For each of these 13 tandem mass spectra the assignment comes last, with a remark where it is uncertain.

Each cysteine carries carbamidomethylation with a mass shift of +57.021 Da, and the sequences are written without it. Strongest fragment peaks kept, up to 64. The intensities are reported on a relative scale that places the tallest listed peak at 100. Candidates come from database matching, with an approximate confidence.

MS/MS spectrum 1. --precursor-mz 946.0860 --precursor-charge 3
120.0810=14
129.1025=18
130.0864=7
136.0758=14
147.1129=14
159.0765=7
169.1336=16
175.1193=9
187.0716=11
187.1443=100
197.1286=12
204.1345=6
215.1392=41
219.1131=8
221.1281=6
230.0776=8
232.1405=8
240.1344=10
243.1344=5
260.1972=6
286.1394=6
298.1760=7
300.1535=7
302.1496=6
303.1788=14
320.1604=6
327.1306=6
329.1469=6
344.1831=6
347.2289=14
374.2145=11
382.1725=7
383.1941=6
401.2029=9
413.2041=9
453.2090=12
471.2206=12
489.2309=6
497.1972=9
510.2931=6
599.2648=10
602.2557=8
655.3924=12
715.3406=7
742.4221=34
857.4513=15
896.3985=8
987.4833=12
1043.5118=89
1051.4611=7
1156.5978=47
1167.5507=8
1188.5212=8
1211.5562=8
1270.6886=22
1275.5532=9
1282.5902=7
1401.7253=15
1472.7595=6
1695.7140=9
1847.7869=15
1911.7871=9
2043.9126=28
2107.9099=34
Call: TLEGVNDPVTDADYASHCAM[Oxidation]YYSLK - very high
Formula: C122H182N30O44S2 | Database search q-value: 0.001 | Precursor neutral mass: 2835.236 Da
Matched peaks: 129.10: y1-H2O; 130.09: y1-NH3; 136.08: Imm-Y; 147.11: y1; 187.14: a2; 197.13: b2-H2O; 215.14: b2; 260.20: y2; 286.14: internal-EGV; 298.18: internal-PVT; 300.15: internal-LEG; 327.13: internal-NDP; 329.15: internal-VND; 344.18: b3; 347.23: y3; 383.19: b4-H2O; 401.20: b4; 413.20: internal-DPVT; 510.29: y4; 599.26: internal-PVTDAD; 1051.46: y8; 1188.52: y9; 1211.56: y10-CH4SO; 1275.55: y10; 1282.59: y11-CH4SO; 1695.71: y14; 1847.79: y16-CH4SO; 1911.79: y16; 2043.91: y18-CH4SO; 2107.91: y18

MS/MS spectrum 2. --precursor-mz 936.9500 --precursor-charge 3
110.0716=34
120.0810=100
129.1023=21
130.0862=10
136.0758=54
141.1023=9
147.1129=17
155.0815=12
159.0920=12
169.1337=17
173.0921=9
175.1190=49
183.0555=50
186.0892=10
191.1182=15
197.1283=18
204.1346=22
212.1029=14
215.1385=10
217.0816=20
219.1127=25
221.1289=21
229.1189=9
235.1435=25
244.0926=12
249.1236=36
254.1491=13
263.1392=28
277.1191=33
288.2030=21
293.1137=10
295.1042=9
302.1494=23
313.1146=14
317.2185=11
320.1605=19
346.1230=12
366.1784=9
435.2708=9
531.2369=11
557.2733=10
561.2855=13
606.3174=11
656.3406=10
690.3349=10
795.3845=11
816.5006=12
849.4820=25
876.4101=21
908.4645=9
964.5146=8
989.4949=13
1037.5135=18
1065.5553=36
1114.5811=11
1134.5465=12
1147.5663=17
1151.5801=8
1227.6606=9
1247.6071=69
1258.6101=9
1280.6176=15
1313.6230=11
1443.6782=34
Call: unknown
Precursor neutral mass: 2807.828 Da

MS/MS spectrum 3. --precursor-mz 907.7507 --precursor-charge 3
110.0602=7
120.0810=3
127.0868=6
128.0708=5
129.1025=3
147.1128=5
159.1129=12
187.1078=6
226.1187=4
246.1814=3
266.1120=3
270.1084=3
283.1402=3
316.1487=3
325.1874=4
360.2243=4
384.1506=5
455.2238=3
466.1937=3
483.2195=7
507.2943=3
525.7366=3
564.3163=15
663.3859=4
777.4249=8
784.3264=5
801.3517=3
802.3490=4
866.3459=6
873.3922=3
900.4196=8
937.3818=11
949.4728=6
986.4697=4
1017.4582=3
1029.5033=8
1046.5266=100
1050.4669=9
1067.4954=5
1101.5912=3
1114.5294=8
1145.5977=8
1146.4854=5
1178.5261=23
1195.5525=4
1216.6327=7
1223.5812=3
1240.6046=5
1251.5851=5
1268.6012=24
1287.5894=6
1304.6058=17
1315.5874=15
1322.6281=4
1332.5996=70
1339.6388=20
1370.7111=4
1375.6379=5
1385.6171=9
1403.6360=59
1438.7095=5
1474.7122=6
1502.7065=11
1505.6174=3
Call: no peptide assigned
Precursor neutral mass: 2720.230 Da

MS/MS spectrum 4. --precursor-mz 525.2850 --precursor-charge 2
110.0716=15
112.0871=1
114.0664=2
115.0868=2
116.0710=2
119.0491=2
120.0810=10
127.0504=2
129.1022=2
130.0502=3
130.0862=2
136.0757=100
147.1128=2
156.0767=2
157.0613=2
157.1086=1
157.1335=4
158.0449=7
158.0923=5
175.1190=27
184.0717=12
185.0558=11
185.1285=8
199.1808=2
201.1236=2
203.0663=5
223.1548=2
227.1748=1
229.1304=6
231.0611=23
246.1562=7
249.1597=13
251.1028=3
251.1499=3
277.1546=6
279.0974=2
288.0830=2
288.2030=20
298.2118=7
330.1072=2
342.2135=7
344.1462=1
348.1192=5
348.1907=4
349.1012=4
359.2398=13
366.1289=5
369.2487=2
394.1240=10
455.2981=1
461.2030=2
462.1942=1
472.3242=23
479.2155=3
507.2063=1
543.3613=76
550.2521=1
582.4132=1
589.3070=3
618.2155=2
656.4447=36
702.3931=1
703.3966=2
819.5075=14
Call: EITSM[Oxidation]LALR - low
Precursor neutral mass: 1048.555 Da
Matched peaks: 112.09: Imm-R-NH3; 157.11: y1-H2O; 158.09: y1-NH3; 175.12: y1; 288.20: y2; 342.21: y3-NH3; 359.24: y3; 455.30: y4-NH3; 472.32: y4

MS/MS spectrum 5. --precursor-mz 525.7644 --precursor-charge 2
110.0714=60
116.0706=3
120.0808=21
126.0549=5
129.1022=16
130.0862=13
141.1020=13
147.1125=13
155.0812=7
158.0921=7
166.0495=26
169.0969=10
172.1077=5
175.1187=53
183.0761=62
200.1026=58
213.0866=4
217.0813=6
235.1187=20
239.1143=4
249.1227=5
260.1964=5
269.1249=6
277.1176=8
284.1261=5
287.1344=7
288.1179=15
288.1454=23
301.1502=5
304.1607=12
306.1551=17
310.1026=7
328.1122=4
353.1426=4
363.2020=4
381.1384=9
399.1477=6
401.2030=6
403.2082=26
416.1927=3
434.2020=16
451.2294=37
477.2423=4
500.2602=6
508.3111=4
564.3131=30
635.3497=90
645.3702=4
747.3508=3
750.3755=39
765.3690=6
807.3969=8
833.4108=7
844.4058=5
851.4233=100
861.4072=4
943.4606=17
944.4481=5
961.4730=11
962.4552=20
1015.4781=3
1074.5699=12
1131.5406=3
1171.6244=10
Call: AQTDALFER - very high
Formula: C45H71N13O16 | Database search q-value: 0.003 | Precursor neutral mass: 1049.514 Da
Matched peaks: 120.08: Imm-F; 158.09: y1-NH3; 172.11: a2; 175.12: y1; 183.08: b2-NH3; 200.10: b2; 217.08: internal-TD; 249.12: internal-FE-CO; 277.12: internal-FE; 284.13: b3-NH3; 287.13: y2-NH3; 288.12: internal-TDA; 301.15: b3; 304.16: y2; 399.15: b4-NH3; 401.20: internal-TDAL; 434.20: y3-NH3; 451.23: y3; 564.31: y4; 635.35: y5; 750.38: y6; 833.41: y7-H2O; 851.42: y7; 961.47: y8-H2O; 962.46: y8-NH3

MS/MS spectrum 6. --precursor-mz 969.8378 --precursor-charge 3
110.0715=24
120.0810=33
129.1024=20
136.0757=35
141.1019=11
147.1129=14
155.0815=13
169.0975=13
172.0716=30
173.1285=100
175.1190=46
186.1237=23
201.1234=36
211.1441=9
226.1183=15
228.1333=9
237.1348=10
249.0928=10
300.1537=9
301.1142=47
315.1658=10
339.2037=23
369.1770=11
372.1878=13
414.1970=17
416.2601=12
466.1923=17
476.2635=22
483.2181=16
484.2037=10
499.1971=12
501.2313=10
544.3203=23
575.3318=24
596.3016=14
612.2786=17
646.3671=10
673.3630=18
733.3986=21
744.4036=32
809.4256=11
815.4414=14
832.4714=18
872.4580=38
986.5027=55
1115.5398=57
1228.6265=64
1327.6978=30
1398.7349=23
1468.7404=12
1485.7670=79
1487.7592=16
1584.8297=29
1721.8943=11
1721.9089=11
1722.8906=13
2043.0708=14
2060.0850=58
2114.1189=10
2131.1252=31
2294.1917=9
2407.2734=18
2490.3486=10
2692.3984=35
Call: SINGELYAPLQHVSAVLENGAAEQAGIR - very high
Formula: C126H203N37O42 | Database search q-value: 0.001 | Precursor neutral mass: 2906.492 Da
Matched peaks: 110.07: Imm-H; 136.08: Imm-Y; 141.10: internal-AP-CO; 169.10: internal-AP; 172.07: internal-NG; 173.13: a2; 175.12: y1; 201.12: b2; 211.14: internal-PL; 228.13: internal-IN; 237.13: internal-HV; 300.15: internal-GEL; 301.11: internal-NGE; 315.17: b3; 339.20: internal-PLQ; 372.19: b4; 414.20: internal-INGE; 416.26: y4; 476.26: internal-PLQH; 483.22: b5-H2O; 484.20: b5-NH3; 501.23: b5; 544.32: y5; 575.33: internal-PLQHV; 596.30: b6-H2O; 673.36: y6; 744.40: y7; 815.44: y8; 872.46: y9; 986.50: y10; 1115.54: y11; 1228.63: y12; 1327.70: y13; 1398.73: y14; 1468.74: y15-NH3; 1485.77: y15; 1584.83: y16; 1721.89: y17; 1722.89: y17 isotope; 2043.07: y20-NH3; 2060.09: y20; 2131.13: y21; 2294.19: y22; 2407.27: y23

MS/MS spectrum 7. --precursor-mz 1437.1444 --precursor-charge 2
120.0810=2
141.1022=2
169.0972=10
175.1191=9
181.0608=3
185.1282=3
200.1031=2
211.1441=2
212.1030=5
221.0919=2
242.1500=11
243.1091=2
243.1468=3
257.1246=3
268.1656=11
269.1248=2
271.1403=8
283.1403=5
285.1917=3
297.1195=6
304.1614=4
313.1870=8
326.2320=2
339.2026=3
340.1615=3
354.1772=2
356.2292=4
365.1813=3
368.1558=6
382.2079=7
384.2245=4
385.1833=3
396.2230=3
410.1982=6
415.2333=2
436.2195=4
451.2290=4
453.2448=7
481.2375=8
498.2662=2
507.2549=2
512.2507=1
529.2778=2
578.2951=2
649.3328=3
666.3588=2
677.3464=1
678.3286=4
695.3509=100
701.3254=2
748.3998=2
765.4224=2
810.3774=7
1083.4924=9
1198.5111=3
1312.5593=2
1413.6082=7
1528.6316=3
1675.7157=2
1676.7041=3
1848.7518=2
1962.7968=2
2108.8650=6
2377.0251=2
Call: GAIAANPAVFNGDFDTNDCIDPFFER - very high
Formula: C127H181N33O42S | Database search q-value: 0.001 | Precursor neutral mass: 2872.274 Da
Matched peaks: 120.08: Imm-F; 141.10: internal-PA-CO; 169.10: internal-PA; 175.12: y1; 185.13: internal-AI; 212.10: internal-NP; 242.15: b3; 257.12: internal-AAN; 268.17: internal-PAV; 283.14: internal-ANP; 285.19: a4; 304.16: y2; 313.19: b4; 354.18: internal-AANP; 356.23: a5; 382.21: internal-NPAV; 384.22: b5; 415.23: internal-PAVF; 451.23: y3; 481.24: b6-NH3; 498.27: b6; 529.28: internal-PAVFN; 578.30: b7-NH3; 649.33: b8-NH3; 666.36: b8; 677.35: y5-H2O; 678.33: y5-NH3; 695.35: y5; 748.40: b9-NH3; 765.42: b9; 810.38: y6; 1083.49: y8; 1198.51: y9; 1312.56: y10; 1413.61: y11; 1528.63: y12; 1675.72: y13; 2108.87: y17

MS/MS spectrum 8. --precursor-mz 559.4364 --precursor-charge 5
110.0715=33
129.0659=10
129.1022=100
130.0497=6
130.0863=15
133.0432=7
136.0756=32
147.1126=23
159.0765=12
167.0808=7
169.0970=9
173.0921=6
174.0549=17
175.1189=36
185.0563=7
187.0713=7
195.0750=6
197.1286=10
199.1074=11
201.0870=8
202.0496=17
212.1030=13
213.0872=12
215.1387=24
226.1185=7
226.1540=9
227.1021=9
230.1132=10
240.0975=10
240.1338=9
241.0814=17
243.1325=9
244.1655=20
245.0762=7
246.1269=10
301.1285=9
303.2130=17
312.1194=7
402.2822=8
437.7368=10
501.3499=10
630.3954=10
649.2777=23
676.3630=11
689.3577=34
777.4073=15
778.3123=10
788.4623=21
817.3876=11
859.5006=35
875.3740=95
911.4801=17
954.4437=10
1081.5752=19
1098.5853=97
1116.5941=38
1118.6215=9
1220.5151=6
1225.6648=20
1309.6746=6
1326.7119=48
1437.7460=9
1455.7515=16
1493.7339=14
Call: not identified
Precursor neutral mass: 2792.146 Da

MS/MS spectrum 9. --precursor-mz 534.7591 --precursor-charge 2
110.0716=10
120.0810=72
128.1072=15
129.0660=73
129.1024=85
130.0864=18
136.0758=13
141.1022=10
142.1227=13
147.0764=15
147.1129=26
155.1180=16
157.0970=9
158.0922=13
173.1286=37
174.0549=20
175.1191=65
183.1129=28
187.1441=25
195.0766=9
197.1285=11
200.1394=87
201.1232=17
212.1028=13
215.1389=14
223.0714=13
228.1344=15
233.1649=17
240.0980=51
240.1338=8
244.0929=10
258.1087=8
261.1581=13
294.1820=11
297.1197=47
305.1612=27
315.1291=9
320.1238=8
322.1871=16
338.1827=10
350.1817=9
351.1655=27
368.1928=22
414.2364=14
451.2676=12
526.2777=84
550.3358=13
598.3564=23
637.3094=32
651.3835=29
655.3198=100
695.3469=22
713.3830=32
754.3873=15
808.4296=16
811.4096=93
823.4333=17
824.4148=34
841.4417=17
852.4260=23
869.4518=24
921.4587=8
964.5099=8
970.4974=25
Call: EQGVEGFFR - high
Formula: C48H69N13O15 | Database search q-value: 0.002 | Precursor neutral mass: 1067.504 Da
Matched peaks: 120.08: Imm-F; 158.09: y1-NH3; 175.12: y1; 240.10: b2-H2O; 258.11: b2; 297.12: b3-H2O; 305.16: y2-NH3; 315.13: b3; 322.19: y2; 526.28: y4; 637.31: y5-H2O; 655.32: y5; 754.39: y6; 811.41: y7; 921.46: y8-H2O

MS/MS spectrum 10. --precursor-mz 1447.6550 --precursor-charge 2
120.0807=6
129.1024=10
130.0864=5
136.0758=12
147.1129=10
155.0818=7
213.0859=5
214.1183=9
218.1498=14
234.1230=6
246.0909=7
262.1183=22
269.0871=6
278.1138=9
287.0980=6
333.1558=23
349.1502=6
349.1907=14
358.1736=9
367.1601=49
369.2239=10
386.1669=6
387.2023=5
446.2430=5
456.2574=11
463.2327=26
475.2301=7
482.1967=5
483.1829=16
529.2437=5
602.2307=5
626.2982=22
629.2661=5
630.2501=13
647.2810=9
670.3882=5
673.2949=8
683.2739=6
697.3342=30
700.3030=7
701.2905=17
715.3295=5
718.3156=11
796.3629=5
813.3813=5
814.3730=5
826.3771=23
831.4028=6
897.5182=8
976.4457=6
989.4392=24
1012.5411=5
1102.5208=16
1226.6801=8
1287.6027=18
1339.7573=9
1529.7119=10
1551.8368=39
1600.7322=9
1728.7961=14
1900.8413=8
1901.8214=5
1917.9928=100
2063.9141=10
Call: GDGGVNFALYGDGAANQGQLYEAYNMAK - very high
Formula: C126H184N34O43S | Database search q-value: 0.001 | Precursor neutral mass: 2893.295 Da
Matched peaks: 120.08: Imm-F; 129.10: y1-H2O; 130.09: y1-NH3; 136.08: Imm-Y; 147.11: y1; 214.12: internal-VN; 218.15: y2; 234.12: internal-NF-CO; 246.09: internal-NM; 262.12: internal-NF; 269.09: b4-H2O; 278.11: internal-YN; 287.10: b4; 333.16: internal-NFA; 349.15: internal-AYN; 349.19: y3; 358.17: a5; 386.17: b5; 446.24: internal-NFAL; 463.23: y4; 482.20: b6-H2O; 483.18: b6-NH3; 626.30: y5; 629.27: b7-H2O; 630.25: b7-NH3; 647.28: b7; 697.33: y6; 700.30: b8-H2O; 701.29: b8-NH3; 718.32: b8; 813.38: b9-H2O; 814.37: b9-NH3; 826.38: y7; 831.40: b9; 976.45: b10-H2O; 989.44: y8; 1102.52: y9; 1287.60: y11; 1529.71: y13; 1600.73: y14; 1728.80: y16; 1900.84: y18; 2063.91: y19

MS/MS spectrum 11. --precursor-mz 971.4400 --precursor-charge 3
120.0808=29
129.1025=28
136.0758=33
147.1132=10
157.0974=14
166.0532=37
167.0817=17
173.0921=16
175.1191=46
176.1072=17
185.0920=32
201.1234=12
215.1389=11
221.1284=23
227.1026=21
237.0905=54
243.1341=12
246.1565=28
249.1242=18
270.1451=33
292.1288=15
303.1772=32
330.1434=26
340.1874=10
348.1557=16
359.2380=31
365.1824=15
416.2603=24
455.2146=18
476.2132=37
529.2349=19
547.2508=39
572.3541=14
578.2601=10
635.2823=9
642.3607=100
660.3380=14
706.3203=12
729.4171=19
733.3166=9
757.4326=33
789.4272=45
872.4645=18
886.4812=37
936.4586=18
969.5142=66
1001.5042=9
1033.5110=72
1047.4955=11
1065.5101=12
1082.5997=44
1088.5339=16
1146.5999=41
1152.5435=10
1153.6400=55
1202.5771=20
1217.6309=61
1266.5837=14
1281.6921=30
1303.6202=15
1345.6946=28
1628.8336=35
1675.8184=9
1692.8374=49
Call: unidentified
Precursor neutral mass: 2911.298 Da

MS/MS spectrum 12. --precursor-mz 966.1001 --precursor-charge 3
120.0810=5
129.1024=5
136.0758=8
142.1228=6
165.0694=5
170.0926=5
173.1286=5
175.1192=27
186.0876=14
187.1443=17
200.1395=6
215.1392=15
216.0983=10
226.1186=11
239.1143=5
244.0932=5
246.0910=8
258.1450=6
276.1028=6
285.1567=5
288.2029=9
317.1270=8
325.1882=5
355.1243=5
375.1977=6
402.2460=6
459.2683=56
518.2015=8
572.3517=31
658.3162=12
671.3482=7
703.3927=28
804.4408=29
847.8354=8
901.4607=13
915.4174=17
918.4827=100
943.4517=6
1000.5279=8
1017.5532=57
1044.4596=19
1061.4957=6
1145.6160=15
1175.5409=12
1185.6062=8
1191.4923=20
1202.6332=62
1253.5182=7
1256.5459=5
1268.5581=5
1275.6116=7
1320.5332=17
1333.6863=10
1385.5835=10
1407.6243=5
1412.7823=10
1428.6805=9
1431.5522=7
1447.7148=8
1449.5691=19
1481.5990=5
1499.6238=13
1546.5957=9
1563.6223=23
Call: ITNDAREDEM[Oxidation]EENMGQVNTMIGNLR - very high
Formula: C114H190N36O46S3 | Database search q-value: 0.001 | Precursor neutral mass: 2895.278 Da
Matched peaks: 175.12: y1; 186.09: internal-GQ; 187.14: a2; 215.14: b2; 216.10: internal-TN; 244.09: internal-EN; 246.09: internal-NM; 285.16: internal-GQV; 288.20: y2; 317.13: internal-MGQ; 402.25: y3; 459.27: y4; 572.35: y5; 671.35: b6; 703.39: y6; 804.44: y7; 847.84: b14 2+; 901.46: y8-NH3; 915.42: b8; 918.48: y8; 1000.53: y9-NH3; 1017.55: y9; 1044.46: b9; 1145.62: y10; 1185.61: y11-NH3; 1191.49: b10; 1202.63: y11; 1256.55: b11-CH4SO; 1320.53: b11; 1385.58: b12-CH4SO; 1447.71: y13; 1449.57: b12; 1499.62: b13-CH4SO; 1546.60: b13-NH3; 1563.62: b13

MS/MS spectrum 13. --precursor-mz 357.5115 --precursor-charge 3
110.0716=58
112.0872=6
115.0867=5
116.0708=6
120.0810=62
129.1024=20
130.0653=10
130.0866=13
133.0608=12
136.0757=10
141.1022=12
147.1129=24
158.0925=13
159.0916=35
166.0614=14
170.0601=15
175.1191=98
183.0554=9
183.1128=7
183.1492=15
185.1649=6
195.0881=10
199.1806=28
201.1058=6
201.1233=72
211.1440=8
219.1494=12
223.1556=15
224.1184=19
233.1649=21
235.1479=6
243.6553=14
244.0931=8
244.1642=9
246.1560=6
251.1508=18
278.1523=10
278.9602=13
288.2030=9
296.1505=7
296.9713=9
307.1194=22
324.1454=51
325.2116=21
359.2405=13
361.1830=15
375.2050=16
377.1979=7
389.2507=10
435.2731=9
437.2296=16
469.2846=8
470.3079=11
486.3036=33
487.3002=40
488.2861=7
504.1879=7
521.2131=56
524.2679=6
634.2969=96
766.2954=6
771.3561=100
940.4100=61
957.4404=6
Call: LWHLCADR - very high
Formula: C47H71N15O12S | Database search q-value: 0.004 | Precursor neutral mass: 1069.513 Da
Matched peaks: 110.07: Imm-H; 112.09: Imm-R-NH3; 158.09: y1-NH3; 159.09: Imm-W; 175.12: y1; 223.16: internal-HL-CO; 251.15: internal-HL; 296.15: internal-WH-CO; 324.15: internal-WH; 361.18: y3; 437.23: b3; 504.19: y4-NH3; 521.21: y4; 634.30: y5; 771.36: y6; 940.41: y7-NH3; 957.44: y7

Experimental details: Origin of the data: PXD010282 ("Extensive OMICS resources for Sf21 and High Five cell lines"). The study covers Spodoptera frugiperda and Trichoplusia ni. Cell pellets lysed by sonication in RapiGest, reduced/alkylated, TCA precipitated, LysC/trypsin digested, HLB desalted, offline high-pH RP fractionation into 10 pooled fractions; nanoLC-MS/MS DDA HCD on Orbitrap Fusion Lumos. Peptides were generated by digestion with trypsin. Multiply charged fragments may be listed at their singly charged m/z, since the data were charge-deconvoluted.